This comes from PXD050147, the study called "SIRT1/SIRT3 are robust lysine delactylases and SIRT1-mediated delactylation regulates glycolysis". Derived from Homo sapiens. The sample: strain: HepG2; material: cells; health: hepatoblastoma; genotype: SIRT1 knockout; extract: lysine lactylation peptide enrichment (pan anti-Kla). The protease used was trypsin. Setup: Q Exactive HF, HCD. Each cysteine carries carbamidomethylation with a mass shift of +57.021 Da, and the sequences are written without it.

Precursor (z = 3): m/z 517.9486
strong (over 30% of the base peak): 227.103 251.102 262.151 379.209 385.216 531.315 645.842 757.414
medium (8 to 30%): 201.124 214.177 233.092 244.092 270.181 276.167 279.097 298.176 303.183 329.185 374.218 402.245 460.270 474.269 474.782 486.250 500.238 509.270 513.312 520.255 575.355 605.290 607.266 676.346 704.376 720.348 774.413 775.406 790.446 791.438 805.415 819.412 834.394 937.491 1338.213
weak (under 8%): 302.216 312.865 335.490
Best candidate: RLDKPHK[Lactyl]DLDSR, 40%
Precursor neutral mass: 1550.824 Da
Ions assigned: y2 262.151; b6(2+) 374.218; b3 385.216; b7(2+) 474.269; b4 513.312; y8(2+) 520.255; y5 605.290; b10(2+) 645.842; y6 805.415